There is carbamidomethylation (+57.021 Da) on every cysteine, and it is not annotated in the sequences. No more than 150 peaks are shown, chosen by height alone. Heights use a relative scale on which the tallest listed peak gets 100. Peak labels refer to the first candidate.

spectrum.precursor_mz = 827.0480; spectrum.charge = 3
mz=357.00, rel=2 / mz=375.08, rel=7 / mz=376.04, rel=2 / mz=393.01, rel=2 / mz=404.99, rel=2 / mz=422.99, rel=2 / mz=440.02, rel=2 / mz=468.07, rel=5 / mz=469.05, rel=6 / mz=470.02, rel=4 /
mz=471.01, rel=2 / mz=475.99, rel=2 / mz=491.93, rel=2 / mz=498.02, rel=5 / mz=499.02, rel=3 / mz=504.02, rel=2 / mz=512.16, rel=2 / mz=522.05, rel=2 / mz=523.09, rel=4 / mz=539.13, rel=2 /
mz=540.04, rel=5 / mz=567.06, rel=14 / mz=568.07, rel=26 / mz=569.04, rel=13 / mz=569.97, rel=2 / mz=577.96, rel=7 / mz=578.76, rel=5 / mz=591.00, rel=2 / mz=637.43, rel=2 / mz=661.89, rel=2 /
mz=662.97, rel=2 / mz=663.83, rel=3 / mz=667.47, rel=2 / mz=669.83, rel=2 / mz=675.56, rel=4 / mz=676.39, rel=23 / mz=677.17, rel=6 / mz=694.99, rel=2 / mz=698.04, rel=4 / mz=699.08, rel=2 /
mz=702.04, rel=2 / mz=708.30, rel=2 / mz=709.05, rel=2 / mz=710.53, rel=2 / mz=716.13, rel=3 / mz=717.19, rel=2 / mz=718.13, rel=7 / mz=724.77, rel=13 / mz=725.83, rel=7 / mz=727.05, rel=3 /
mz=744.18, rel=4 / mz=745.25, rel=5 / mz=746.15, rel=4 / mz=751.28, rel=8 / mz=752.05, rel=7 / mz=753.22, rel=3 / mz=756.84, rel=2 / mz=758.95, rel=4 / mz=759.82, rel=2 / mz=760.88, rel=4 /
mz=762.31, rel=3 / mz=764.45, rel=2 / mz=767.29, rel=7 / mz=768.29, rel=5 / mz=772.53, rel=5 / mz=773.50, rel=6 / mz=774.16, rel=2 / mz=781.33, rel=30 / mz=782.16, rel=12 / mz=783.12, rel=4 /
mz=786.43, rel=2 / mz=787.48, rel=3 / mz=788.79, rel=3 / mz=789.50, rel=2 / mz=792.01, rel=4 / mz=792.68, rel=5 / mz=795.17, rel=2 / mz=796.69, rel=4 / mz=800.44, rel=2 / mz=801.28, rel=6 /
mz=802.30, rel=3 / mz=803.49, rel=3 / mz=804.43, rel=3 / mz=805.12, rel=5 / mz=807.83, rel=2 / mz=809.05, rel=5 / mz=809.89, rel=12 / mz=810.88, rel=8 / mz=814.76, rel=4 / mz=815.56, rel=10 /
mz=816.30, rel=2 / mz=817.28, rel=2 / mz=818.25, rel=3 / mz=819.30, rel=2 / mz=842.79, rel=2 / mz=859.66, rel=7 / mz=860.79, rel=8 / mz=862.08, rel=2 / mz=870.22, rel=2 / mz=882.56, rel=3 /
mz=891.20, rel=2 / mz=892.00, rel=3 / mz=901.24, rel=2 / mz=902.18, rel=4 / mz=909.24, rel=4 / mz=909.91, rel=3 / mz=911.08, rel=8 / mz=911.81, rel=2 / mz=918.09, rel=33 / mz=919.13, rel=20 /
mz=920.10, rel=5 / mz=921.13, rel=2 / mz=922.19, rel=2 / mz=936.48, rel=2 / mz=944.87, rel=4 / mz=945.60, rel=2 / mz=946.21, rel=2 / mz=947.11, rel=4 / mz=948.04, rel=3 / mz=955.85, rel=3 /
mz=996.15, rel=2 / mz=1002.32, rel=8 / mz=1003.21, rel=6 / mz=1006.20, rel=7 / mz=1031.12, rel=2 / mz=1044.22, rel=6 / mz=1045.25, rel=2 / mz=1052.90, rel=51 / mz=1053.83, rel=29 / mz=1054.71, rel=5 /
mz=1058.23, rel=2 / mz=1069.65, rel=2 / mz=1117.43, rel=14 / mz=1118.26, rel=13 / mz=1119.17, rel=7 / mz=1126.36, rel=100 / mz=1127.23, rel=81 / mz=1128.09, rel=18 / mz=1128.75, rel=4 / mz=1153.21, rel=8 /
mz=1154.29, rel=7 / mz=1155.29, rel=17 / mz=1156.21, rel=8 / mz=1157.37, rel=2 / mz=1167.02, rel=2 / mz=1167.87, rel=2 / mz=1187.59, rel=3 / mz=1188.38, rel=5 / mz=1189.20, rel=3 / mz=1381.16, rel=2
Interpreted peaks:
- y4, 512.16
- y8, 918.09
- y18++, 1002.32
- y19++ +T, 1052.90
- y20++ +F, 1126.36
- b13++, 724.77
- b14++ +I, 781.33
- b15++ +G, 809.89
- y20-H2O++, 1117.43
- y8 M+1, 919.13
Proposed sequence: NLFTDAVNTDDKNIGYEGSYDK
Posterior probability: 99%
PTMs: none
Monoisotopic mass: 2478.1187 Da
Matched intensity: 28%
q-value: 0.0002

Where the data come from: Untargeted LC-MS runs of samples labelled Opuntia (prickly pear cactus), in two groups coded E and EndoR that were acquired on different occasions. enzyme=trypsin. Tandem mass spectra were obtained by CID. Low-resolution MS/MS; allow 0.5 m/z on fragment masses.